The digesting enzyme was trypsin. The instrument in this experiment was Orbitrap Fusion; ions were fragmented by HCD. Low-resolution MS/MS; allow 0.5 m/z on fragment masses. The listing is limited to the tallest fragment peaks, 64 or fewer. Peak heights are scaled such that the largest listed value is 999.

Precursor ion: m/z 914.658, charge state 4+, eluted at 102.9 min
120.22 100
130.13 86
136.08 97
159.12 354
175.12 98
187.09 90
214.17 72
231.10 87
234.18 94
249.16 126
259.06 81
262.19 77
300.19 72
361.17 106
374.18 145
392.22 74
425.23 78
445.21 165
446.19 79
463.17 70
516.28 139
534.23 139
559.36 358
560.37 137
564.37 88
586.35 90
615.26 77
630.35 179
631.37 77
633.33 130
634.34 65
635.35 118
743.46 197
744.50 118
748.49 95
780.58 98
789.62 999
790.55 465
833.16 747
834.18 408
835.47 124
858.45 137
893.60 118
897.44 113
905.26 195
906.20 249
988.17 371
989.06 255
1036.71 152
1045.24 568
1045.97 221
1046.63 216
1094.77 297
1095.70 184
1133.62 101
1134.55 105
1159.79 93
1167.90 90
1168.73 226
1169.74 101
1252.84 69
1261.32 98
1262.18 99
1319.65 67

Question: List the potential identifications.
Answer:
- EFDAAVNSGELWFVNFYSPGCSHCHDLAPTWR - high

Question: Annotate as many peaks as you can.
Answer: {"175.12": "y1+ +R", "361.17": "y2+ +W", "559.36": "y4+ +PT", "630.35": "y5+ +A", "743.46": "y6+ +L", "858.45": "y7+ +D", "1045.97": "y18++", "1262.18": "y21++ +WFV", "392.22": "b3+ +EFD", "463.17": "b4+ +A", "534.23": "b5+ +A", "633.33": "b6+ +V", "1133.62": "b11+", "1319.65": "b12+ +W", "1167.90": "b21++", "259.06": "b2-H2O+", "374.18": "b3-H2O+", "516.28": "b5-H2O+", "615.26": "b6-H2O+", "249.16": "a2+", "445.21": "b4-H2O+ or y3-NH3+", "120.22": "imm F", "136.08": "imm Y", "159.12": "imm W", "560.37": "y4+ M+1", "631.37": "y5+ M+1", "634.34": "b6+ M+1", "744.50": "y6+ M+1"}

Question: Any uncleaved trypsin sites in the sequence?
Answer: Missed sites: 0.